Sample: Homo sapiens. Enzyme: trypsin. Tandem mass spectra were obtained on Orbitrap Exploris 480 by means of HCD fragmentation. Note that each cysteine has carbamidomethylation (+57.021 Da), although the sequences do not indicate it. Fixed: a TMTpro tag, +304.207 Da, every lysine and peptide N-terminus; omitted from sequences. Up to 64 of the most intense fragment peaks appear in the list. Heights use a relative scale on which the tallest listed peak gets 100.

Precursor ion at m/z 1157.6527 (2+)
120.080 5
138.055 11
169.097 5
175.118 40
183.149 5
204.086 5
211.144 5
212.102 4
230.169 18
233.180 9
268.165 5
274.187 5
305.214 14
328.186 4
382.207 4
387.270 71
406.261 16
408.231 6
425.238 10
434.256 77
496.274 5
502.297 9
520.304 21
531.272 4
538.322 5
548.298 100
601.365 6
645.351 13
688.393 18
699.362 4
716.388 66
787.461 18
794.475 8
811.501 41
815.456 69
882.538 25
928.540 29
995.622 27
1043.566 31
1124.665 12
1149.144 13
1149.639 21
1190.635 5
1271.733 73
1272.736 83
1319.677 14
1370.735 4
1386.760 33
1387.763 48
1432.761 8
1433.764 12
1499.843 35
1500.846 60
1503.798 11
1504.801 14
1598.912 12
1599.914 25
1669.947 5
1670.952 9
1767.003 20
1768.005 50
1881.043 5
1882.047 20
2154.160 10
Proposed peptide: ENPAVIDFELAPIVDLVR, probability 0.99
Modifications: only the fixed ones
Formula: C100[13C]7H173N23[15N]2O31
Source protein: Complement component C6 (C6, P13671)
Residues: 478-495
Precursor neutral mass: 2313.291 Da
Order not shown by the fragments: P12-I13
Fragment ions: 175.118 [y1], 274.187 [y2], 387.270 [y3], 502.297 [y4], 601.365 [y5], 811.501 [y7], 882.538 [y8], 995.622 [y9], 1124.665 [y10], 1271.733 [y11], 1386.760 [y12], 1499.843 [y13], 1598.912 [y14], 1669.947 [y15], 1767.003 [y16], 1881.043 [y17], 434.256 [b1], 548.298 [b2], 645.351 [b3], 716.388 [b4], 815.456 [b5], 928.540 [b6], 1043.566 [b7], 1190.635 [b8], 1319.677 [b9], 1432.761 [b10], 1503.798 [b11], 794.475 [y7-NH3], 531.272 [b2-NH3], 699.362 [b4-NH3], 406.261 [a1], 520.304 [a2], 688.393 [a4], 787.461 [a5], 1149.144 [p-NH3^2+], 169.097 [int. PA], 183.149 [int. PI-CO], 211.144 [int. PI], 212.102 [int. NP], 268.165 [int. PAV], 328.186 [int. VID], 382.207 [int. NPAV], 425.238 [int. PIVD], 496.274 [int. PAVID], 538.322 [int. PIVDL], 120.080 [imm F], 305.214 [cleaved tag], 1149.639 [p-NH3^2+ isotope], 1272.736 [y11 isotope], 1387.763 [y12 isotope], 1433.764 [b10 isotope], 1500.846 [y13 isotope], 1504.801 [b11 isotope]